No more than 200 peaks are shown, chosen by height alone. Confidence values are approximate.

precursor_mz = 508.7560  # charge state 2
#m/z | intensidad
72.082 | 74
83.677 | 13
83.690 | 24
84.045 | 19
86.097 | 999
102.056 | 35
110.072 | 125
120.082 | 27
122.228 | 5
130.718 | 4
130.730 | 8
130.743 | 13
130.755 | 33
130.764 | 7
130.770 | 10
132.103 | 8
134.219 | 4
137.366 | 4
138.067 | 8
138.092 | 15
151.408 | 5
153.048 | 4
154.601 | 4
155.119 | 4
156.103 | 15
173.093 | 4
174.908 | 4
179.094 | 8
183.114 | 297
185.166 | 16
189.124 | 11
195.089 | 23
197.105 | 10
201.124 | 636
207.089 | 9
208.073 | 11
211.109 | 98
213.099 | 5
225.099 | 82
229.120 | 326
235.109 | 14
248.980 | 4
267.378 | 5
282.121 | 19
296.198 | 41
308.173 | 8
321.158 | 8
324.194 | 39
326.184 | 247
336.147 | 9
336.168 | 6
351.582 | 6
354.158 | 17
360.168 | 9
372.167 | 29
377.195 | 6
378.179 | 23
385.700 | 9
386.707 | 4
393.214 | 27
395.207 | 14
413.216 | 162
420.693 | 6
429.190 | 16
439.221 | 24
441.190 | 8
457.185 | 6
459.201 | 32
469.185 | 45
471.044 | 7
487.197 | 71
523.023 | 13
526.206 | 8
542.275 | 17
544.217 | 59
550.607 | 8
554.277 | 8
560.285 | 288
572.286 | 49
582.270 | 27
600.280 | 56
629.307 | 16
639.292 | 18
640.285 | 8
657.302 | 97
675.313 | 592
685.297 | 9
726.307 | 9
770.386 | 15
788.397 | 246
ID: EVIDFSHGL (confidence 99%)
Modified residues: none; Monoisotopic mass: 1015.4975 Da; Precursor error: -0.0 ppm; Share of listed intensity explained: 80%; Bond coverage: 7 of 8
Peaks accounted for:
ion	m/z
Imm-V	72.08
Imm-E-H2O	84.05
Imm-L/I	86.10
a1	102.06
Imm-H	110.07
Imm-F	120.08
y1	132.10
y2	189.12
int HG	195.09
int SH-CO	197.11
a2	201.12
int SH-H2O	207.09
b2-H2O	211.11
int SH	225.10
b2	229.12
int FS	235.11
int SHG	282.12
y3-H2O	308.17
b3-H2O	324.19
y3	326.18
int FSH-H2O	354.16
int FSH	372.17
y7-H2O 2+	385.70
y4-H2O	395.21
y4	413.22
int FSHG	429.19
b4-H2O	439.22
int DFSH	487.20
y5-H2O	542.28
y5	560.29
y6-H2O	657.30
y6	675.31
y7-H2O	770.39
y7	788.40

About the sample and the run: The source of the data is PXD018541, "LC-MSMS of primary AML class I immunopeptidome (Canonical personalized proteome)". The biological material was derived from Homo sapiens. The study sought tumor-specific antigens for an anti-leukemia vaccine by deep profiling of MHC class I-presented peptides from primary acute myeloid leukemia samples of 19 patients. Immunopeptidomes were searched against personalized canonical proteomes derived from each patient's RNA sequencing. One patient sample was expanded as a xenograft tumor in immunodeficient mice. Sample conditions: material: leukemic blasts; clinical group: acute myeloid leukemia; extract: MHC class I peptides. Take into account that no protease digestion was applied to these peptides. Mass spectrometer used: Q Exactive HF.